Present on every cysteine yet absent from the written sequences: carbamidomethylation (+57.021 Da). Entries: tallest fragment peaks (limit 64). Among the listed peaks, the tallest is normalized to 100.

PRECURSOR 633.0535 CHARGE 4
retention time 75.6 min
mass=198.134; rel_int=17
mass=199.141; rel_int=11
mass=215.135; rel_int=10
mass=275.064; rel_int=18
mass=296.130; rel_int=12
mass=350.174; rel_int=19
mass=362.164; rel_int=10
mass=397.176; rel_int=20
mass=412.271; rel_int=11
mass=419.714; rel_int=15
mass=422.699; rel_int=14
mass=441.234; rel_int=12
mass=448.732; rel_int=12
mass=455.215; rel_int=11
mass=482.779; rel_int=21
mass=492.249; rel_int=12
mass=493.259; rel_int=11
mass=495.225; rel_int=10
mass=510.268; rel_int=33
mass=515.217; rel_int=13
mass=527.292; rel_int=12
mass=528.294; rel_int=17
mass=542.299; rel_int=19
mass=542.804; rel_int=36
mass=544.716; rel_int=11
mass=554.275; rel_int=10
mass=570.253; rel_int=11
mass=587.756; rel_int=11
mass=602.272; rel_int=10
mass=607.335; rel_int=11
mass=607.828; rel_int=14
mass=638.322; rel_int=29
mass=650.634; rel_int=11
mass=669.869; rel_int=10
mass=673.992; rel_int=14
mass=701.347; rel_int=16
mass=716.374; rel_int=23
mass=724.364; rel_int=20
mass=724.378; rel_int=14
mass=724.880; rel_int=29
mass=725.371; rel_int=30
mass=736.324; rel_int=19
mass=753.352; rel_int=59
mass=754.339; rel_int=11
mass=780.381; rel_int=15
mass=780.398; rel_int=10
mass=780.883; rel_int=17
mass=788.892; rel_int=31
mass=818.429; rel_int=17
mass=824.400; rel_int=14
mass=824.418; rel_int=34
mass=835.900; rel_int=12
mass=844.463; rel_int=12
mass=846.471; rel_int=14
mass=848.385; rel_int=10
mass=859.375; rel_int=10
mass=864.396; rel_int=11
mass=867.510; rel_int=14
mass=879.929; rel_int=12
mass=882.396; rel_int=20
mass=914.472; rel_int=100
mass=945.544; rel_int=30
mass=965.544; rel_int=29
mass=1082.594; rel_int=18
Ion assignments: {"y7": 846.471, "y8": 945.544, "y9": 1082.594, "y10²⁺": 607.335, "y12²⁺": 724.378, "y13²⁺": 788.892, "y14²⁺": 824.418, "y17³⁺": 673.992, "b3": 296.130, "b4": 397.176, "b5": 510.268, "b6": 638.322, "b7": 753.352, "b8": 882.396, "y13-NH3²⁺": 780.381, "y15-H2O²⁺": 879.929, "b5-H2O": 492.249, "b7-NH3": 736.324, "b8-H2O": 864.396, "y13-NH3²⁺ isotope": 780.883}
ID: AHSTLQDEAESFMHVQLEVMVK (0.99)
Mods: none | Molecular formula: C109H173N29O36S2 | Calculated monoisotopic mass: 2528.2039 Da | Bonds covered: 12 of 21 | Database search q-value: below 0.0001 | Protein match: Procollagen galactosyltransferase 1 (COLGALT1, Q8NBJ5) | Organism: Homo sapiens | Measured neutral mass: 2528.185 Da | Order not shown by the fragments: A1-S3, S11-F12, Q16-K22

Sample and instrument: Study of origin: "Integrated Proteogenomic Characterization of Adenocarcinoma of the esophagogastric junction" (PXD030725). The sample was obtained from Homo sapiens. Recorded for this sample: material: esophagogastric junction tissue. The proteins were cleaved with trypsin. Source instrument: autoflex.